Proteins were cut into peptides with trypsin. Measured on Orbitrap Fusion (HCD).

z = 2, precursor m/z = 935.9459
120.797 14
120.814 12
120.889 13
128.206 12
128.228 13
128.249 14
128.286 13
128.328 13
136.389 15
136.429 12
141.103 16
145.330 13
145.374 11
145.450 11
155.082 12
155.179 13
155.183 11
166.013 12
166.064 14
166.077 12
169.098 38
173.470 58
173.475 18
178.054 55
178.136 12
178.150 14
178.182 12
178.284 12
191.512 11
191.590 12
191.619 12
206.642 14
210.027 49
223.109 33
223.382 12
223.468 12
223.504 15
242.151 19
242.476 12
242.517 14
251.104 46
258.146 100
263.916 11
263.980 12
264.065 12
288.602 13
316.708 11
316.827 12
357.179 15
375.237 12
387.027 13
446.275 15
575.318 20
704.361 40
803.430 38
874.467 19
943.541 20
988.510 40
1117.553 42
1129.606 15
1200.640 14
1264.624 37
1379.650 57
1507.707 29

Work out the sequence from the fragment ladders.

Precursor (2+) at m/z 935.9459: neutral mass 1869.877 Da.

The y-ion series, read from the C-terminus, with a start of 19.018 (water plus a proton):
y ion 375.237: +356.219 = a gap, left open
y ion 446.275: +71.038 = A
y ion 575.318: +129.043 = E
y ion 704.361: +129.043 = E
y ion 803.430: +99.069 = V
y ion 874.467: +71.037 = A
y ion 988.510: +114.043 = N
y ion 1117.553: +129.043 = E
y ion 1264.624: +147.071 = F
y ion 1379.650: +115.026 = D
y ion 1507.707: +128.057 = Q
From the last y ion to the intact peptide (MH+): 363.18 = a gap, left open

Combined: [363.18 Da]QDFENAVEEA[356.219 Da]. These steps give only the mass of each gap.

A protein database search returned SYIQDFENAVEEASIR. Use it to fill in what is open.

The gap of 363.18 is SYI, calculated 363.179.
The gap of 356.219 is SIR, calculated 356.217.
Total: 1869.874 Da calculated, 1869.877 Da from the precursor.

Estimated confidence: 99%
Interpreted peaks: 223.109 (a2), 251.104 (b2), 357.179 (internal-IQD), 375.237 (y3), 446.275 (y4), 575.318 (y5), 704.361 (y6), 803.430 (y7), 874.467 (y8), 988.510 (y9), 1117.553 (y10), 1264.624 (y11), 1379.650 (y12), 1507.707 (y13)